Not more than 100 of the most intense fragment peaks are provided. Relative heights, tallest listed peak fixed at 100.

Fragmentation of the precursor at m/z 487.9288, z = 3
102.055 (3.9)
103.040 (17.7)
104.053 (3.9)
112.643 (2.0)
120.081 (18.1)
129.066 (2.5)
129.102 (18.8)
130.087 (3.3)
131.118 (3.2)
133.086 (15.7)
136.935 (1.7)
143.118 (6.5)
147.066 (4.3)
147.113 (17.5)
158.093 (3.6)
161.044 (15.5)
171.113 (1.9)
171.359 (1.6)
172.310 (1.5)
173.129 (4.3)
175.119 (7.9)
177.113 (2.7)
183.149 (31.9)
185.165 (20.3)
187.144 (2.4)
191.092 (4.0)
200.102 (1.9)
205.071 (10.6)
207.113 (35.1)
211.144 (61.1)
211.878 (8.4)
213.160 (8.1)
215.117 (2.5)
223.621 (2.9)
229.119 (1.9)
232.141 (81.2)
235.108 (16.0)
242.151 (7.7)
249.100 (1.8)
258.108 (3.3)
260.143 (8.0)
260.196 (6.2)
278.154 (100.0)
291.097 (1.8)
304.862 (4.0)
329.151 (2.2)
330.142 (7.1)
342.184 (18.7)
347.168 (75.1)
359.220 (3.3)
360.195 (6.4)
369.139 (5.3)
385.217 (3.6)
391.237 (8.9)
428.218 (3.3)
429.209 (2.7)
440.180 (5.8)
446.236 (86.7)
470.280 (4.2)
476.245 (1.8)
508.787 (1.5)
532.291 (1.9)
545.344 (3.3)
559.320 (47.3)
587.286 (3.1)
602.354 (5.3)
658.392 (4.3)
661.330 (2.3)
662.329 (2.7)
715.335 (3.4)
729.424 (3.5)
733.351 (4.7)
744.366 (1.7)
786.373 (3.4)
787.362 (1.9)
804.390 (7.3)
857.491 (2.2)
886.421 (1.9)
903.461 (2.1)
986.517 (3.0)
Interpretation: SFLQEGAAVIVN(+0.98)GR (0.99)
Precursor error: +1.5 ppm
Explained intensity: 52%
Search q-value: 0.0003
Species: Bacillus subtilis
Neutral mass: 1460.765 Da
Fragment annotation: 102.055 [immonium E], 120.081 [immonium F], 129.066 [int. GA], 143.118 [int. AV-CO], 158.093 [y1-NH3+], 171.113 [int. AV], 175.119 [y1+], 185.165 [int. VI-CO], 200.102 [int. GAA], 207.113 [a2+], 213.160 [int. VI], 215.117 [y2-NH3+], 223.621 [y4++], 232.141 [y2+], 235.108 [b2+], 242.151 [int. LQ], 258.108 [int. QE], 330.142 [y3-NH3+], 347.168 [y3+], 429.209 [y4-NH3+], 446.236 [y4+], 476.245 [b4+], 559.320 [y5+], 587.286 [b5-H2O+], 658.392 [y6+], 715.335 [b7-H2O+], 729.424 [y7+], 733.351 [b7+], 786.373 [b8-H2O+], 787.362 [b8-NH3+], 804.390 [b8+], 857.491 [y9+], 903.461 [b9+], 986.517 [y10+]

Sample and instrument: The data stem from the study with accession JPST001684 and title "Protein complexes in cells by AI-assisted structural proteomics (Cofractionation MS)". This one is from Bacillus subtilis subsp. subtilis str. 168. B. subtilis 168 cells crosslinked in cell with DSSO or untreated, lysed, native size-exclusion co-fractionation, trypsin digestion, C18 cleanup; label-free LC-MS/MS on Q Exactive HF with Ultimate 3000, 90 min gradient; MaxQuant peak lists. Sample conditions: strain: 168. Digested with trypsin.